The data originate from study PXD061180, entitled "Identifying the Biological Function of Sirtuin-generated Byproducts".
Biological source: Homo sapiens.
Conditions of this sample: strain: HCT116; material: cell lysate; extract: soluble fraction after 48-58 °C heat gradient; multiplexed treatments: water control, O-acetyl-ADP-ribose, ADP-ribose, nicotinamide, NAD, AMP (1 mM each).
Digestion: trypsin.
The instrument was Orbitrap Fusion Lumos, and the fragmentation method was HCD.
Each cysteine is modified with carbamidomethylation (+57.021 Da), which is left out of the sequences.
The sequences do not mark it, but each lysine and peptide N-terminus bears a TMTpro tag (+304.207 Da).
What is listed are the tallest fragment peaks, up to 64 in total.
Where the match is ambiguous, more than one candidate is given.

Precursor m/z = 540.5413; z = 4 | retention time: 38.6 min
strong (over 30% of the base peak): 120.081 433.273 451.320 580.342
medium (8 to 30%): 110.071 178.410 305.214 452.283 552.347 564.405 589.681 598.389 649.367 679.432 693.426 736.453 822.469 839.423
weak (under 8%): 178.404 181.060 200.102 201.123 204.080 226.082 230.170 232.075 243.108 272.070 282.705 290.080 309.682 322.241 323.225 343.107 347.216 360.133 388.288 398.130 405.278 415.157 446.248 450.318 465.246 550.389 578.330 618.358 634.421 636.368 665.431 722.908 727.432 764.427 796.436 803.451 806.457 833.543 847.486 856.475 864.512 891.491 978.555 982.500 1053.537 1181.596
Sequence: QFLECAQNQGDIK (99%)
Modified residues: only the fixed ones | Monoisotopic mass: 2158.1338 Da | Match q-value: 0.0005 | Residues whose order the peaks leave open: none
Labelled peaks:
* 451.320 = y1
* 564.405 = y2
* 282.705 = y2++
* 679.432 = y3
* 736.453 = y4
* 864.512 = y5
* 978.555 = y6
* 433.273 = b1
* 580.342 = b2
* 693.426 = b3
* 822.469 = b4
* 982.500 = b5
* 1053.537 = b6
* 1181.596 = b7
* 847.486 = y5-NH3
* 405.278 = a1
* 552.347 = a2
* 665.431 = a3
* 200.102 = internal AQ
* 204.080 = internal CA-CO
* 232.075 = internal CA
* 243.108 = internal QN
* 272.070 = internal EC-H2O
* 290.080 = internal EC
* 360.133 = internal CAQ
* 415.157 = internal NQGD
* 120.081 = immonium F
* 305.214 = cleaved tag